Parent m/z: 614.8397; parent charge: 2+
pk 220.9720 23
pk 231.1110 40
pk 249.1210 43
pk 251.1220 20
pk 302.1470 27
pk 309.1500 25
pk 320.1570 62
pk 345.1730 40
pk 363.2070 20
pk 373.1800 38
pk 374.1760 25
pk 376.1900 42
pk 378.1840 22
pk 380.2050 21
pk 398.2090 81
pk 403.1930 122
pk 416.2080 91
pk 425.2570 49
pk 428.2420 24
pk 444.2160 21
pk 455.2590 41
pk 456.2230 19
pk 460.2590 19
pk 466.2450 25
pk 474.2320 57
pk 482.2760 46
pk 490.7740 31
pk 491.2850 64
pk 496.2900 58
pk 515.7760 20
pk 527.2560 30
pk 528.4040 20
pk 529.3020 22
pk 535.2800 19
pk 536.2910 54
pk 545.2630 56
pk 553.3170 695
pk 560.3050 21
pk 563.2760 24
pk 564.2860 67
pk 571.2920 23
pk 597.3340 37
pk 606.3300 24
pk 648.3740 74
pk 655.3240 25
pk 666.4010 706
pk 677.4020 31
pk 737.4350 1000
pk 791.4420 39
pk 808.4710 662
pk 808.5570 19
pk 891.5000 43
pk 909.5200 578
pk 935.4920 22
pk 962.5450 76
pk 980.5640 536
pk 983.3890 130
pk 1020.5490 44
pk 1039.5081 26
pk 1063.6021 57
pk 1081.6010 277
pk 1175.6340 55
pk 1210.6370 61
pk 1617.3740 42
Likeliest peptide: FTATAALGAIHR
P(correct): 99%
Mods: none; Formula: C55H89N17O15; Calculated monoisotopic mass: 1227.6724 Da; Precursor mass error: -6.1 ppm; Explained intensity: 80%; Protein: 26S proteasome regulatory subunit RPN2 (PDIGIT_LOCUS9031, A0A9W4XLF8); Location: 506-517
Assigned peaks:
pk 220.9720 23 "unassigned"
pk 231.1110 40 "b2-H2O"
pk 249.1210 43 "b2"
pk 251.1220 20 "unassigned"
pk 302.1470 27 "b3-H2O"
pk 309.1500 25 "unassigned"
pk 320.1570 62 "b3"
pk 345.1730 40 "int TATA"
pk 363.2070 20 "unassigned"
pk 373.1800 38 "unassigned"
pk 374.1760 25 "unassigned"
pk 376.1900 42 "unassigned"
pk 378.1840 22 "unassigned"
pk 380.2050 21 "unassigned"
pk 398.2090 81 "unassigned"
pk 403.1930 122 "b4-H2O"
pk 416.2080 91 "unassigned"
pk 425.2570 49 "y3"
pk 428.2420 24 "unassigned"
pk 444.2160 21 "unassigned"
pk 455.2590 41 "y9 2+"
pk 456.2230 19 "unassigned"
pk 460.2590 19 "unassigned"
pk 466.2450 25 "unassigned"
pk 474.2320 57 "b5-H2O"
pk 482.2760 46 "unassigned"
pk 490.7740 31 "y10 2+"
pk 491.2850 64 "unassigned"
pk 496.2900 58 "y4"
pk 515.7760 20 "unassigned"
pk 527.2560 30 "unassigned"
pk 528.4040 20 "unassigned"
pk 529.3020 22 "unassigned"
pk 535.2800 19 "a6"
pk 536.2910 54 "y5-NH3"
pk 545.2630 56 "b6-H2O"
pk 553.3170 695 "y5"
pk 560.3050 21 "unassigned"
pk 563.2760 24 "b6"
pk 564.2860 67 "unassigned"
pk 571.2920 23 "unassigned"
pk 597.3340 37 "unassigned"
pk 606.3300 24 "parent-NH3 2+"
pk 648.3740 74 "unassigned"
pk 655.3240 25 "unassigned"
pk 666.4010 706 "y6"
pk 677.4020 31 "unassigned"
pk 737.4350 1000 "y7"
pk 791.4420 39 "y8-NH3"
pk 808.4710 662 "y8"
pk 808.5570 19 "unassigned"
pk 891.5000 43 "y9-H2O"
pk 909.5200 578 "y9"
pk 935.4920 22 "unassigned"
pk 962.5450 76 "y10-H2O"
pk 980.5640 536 "y10"
pk 983.3890 130 "unassigned"
pk 1020.5490 44 "unassigned"
pk 1039.5081 26 "unassigned"
pk 1063.6021 57 "y11-H2O"
pk 1081.6010 277 "y11"
pk 1175.6340 55 "unassigned"
pk 1210.6370 61 "unassigned"
pk 1617.3740 42 "unassigned"

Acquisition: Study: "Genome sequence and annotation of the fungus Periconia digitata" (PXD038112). Sample origin: Periconia digitata. Experimental condition: strain: Y3 (CNCM I-4278); material: mycelium. Digestion: trypsin. Instrument | timsTOF Pro.